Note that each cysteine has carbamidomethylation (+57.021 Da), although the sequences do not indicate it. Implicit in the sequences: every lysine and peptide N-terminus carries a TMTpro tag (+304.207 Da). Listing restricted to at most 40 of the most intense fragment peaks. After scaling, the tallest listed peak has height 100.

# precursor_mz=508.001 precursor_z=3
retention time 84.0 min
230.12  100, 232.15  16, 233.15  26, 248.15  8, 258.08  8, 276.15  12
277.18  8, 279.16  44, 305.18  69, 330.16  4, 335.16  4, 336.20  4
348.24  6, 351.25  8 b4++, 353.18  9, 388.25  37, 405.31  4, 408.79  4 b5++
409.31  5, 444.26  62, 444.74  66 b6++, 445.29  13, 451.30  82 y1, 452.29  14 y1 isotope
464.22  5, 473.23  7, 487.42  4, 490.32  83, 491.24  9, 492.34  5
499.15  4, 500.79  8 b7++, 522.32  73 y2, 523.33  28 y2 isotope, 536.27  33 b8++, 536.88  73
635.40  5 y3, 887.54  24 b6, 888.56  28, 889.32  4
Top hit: LVLADAIAK
Certainty: high
Alternatives: none
PTMs: only the fixed ones | Elemental formula: C58[13C]14H126N12[15N]4O18 | Monoisotopic mass: 1520.9787 Da | Cleavages seen: 5 of 8 | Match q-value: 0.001 | Taxon: Streptomyces formicae | Observed mass: 1520.981 Da

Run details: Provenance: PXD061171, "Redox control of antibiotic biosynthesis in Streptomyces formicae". Organism(s): Streptomyces formicae. The digestion used trypsin. Data were collected with CID fragmentation on Orbitrap Eclipse. Expect fragment mass errors of up to 0.5 m/z.